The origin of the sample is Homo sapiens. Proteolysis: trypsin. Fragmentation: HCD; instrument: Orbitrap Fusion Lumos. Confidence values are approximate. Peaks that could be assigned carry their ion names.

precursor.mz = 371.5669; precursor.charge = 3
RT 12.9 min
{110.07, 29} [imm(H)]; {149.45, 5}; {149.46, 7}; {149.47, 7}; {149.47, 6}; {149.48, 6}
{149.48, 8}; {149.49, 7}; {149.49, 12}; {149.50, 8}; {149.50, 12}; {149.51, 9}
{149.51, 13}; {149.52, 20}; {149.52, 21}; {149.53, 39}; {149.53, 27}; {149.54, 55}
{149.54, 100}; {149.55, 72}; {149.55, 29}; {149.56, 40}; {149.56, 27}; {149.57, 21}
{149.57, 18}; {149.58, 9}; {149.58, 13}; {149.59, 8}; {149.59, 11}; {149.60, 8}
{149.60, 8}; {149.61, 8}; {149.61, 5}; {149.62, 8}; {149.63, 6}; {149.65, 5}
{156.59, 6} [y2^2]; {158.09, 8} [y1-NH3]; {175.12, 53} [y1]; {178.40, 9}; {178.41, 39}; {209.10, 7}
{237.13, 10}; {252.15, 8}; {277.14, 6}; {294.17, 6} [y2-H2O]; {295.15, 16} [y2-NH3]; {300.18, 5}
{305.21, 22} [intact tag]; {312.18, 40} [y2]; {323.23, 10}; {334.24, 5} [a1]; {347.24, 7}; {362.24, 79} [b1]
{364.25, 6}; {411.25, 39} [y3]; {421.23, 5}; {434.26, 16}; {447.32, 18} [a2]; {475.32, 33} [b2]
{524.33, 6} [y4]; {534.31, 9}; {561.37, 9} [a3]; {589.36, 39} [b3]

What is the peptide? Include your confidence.
(+304.21)-GLNIVHR [secure, 99%]